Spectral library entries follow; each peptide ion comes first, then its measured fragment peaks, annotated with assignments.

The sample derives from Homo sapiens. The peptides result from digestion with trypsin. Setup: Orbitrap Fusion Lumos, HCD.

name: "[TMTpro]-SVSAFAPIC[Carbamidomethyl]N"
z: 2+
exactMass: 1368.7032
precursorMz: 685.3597
mz_array: [116.017,120.081,123.462,123.796,141.090,152.140,158.955,168.399,169.097,178.400,178.403,178.410,179.048,183.149,185.056,190.517,199.787,205.300,211.144,213.033,217.668,218.078,228.170,230.059,230.170,231.043,233.180,237.219,248.070,258.054,259.038,274.122,275.081,276.065,280.165,282.181,293.091,305.215,306.145,316.191,325.195,343.180,371.175,389.185,392.247,394.778,398.730,401.507,406.176,414.216,418.300,434.248,451.320,463.321,486.202,491.316,492.960,493.980,503.228,531.384,548.372,560.338,574.265,578.348,621.390,631.374,635.850,649.385,653.389,749.445,768.458,775.454,778.446,795.465,796.453,822.458,839.495,849.480,862.392,866.487,867.490,867.558,929.524,949.003,964.542,1049.633,1077.625,1096.538,1144.637,1145.633,1208.630,1209.626,1213.649]
intensity_array: [2,18,1,1,1,1,1,1,1,3,12,100,1,28,3,1,2,1,15,2,1,1,4,3,3,8,2,1,1,4,9,4,17,22,2,3,82,2,1,5,2,5,23,2,13,1,7,1,5,1,3,2,2,4,8,13,1,1,28,1,2,6,4,19,10,8,2,59,7,1,21,2,2,2,80,2,8,4,1,2,96,3,2,2,5,4,5,2,2,3,2,4,5]
assignment: [null,"F immonium",null,null,null,null,null,null,"int AP",null,null,null,null,"int PI-CO",null,null,null,null,"int PI",null,null,null,null,null,null,null,null,null,null,null,null,"int IC[Carbamidomethyl]","y2-H2O","y2-NH3",null,"int API","y2","tag ion","int SAF",null,null,null,"int PIC[Carbamidomethyl]",null,"b1",null,null,null,"y3",null,null,null,null,"a2","y4-NH3","b2",null,null,"y4",null,null,"b3-H2O","y5","b3","a4","b4-H2O",null,"b4",null,null,"a5",null,"b5-H2O",null,"b5",null,"a6","b6-H2O",null,null,"b6",null,null,null,"b7","a8","b8",null,null,null,null,null,null]
Posterior probability: 99%

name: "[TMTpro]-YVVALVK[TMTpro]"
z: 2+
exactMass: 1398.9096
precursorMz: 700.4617
mz_array: [117.303,120.081,140.279,140.465,142.932,156.283,156.446,159.894,161.793,170.418,170.498,178.400,178.403,178.410,178.585,181.086,183.456,190.903,219.469,223.108,230.170,233.180,270.181,272.447,282.551,305.214,315.226,331.703,359.197,372.746,383.940,400.572,440.284,451.320,468.278,479.012,479.792,497.713,511.791,529.324,539.352,550.389,552.808,560.820,567.346,584.866,617.365,638.418,663.472,666.415,667.410,668.407,734.510,737.452,789.470,822.542,833.578,850.536,929.554,932.645,949.603,1012.595,1061.321,1095.707,1170.755,1173.665,1175.666,1237.788,1238.675,1238.782,1239.666,1239.781,1242.790,1244.676,1244.798,1352.199]
intensity_array: [1,1,1,1,1,1,1,1,1,1,1,4,16,100,1,1,1,1,1,1,9,2,1,2,1,7,1,1,2,2,1,1,6,20,22,2,2,1,2,2,3,10,1,2,21,3,2,1,11,22,3,10,15,17,1,2,14,17,2,10,11,1,1,3,5,2,2,5,2,13,3,16,10,3,18,2]
assignment: [null,null,null,null,null,null,null,null,null,null,null,null,null,null,null,null,null,null,null,null,null,null,"int VVA",null,null,"tag ion",null,null,null,null,null,null,"a1","y1","b1",null,null,null,null,null,"a2","y2",null,null,"b2",null,null,"a3","y3","b3",null,null,"y4","b4",null,"a5","y5","b5",null,"y6","b6",null,null,null,null,null,null,null,null,null,null,null,null,null,null,null]
Posterior probability: 99%

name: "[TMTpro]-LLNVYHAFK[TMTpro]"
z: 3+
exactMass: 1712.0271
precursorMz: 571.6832
mz_array: [110.071,120.081,136.076,159.092,166.061,178.400,178.404,178.410,181.108,187.144,199.787,209.103,211.107,228.134,230.170,233.180,237.174,273.134,284.102,284.139,293.716,301.129,303.101,305.214,307.713,323.216,335.138,338.161,349.232,358.237,372.167,372.750,388.288,390.303,391.777,394.740,403.746,405.773,406.275,416.185,418.298,451.320,473.340,485.777,501.336,508.814,522.812,531.383,539.825,550.388,558.330,564.404,574.350,586.424,592.330,592.363,598.388,614.382,614.419,617.430,632.365,634.335,645.425,649.362,651.436,668.423,669.425,673.382,675.327,690.447,697.456,705.418,708.457,715.466,716.505,727.468,744.493,747.419,762.441,774.395,776.455,776.954,777.453,778.959,779.461,806.483,821.541,828.550,829.554,879.560,890.531,907.556,935.500,969.547,982.541,1044.613,1392.758,1394.757,1402.792,1404.794]
intensity_array: [89,6,54,6,3,3,22,74,8,7,3,20,7,6,12,4,12,8,3,3,28,9,19,14,12,3,3,3,26,22,5,5,5,6,3,5,27,3,6,3,29,84,4,3,4,7,21,25,6,12,10,3,3,6,3,3,85,11,11,5,3,3,100,3,7,3,86,3,5,4,13,3,29,26,5,6,88,3,3,4,7,11,13,12,13,36,9,5,8,12,3,69,5,10,3,4,4,3,3,4]
assignment: ["H immonium","F immonium","Y immonium",null,null,null,null,null,"int HA-CO",null,null,"int HA",null,"int LN",null,null,null,"int YH-CO",null,null,null,"int YH",null,"tag ion",null,null,null,null,null,null,"int YHA",null,null,"a1",null,null,"y4++",null,null,null,"b1","y1",null,null,null,null,"b6++","b2",null,null,"b7++",null,null,null,null,null,"y2",null,null,"a3",null,null,"b3",null,null,null,"y3",null,null,null,null,null,null,null,null,"b4-NH3","b4",null,null,null,null,null,null,null,null,"y4",null,null,null,"a5","b5-NH3","b5",null,"y5",null,"b6",null,null,null,null]
Posterior probability: 99%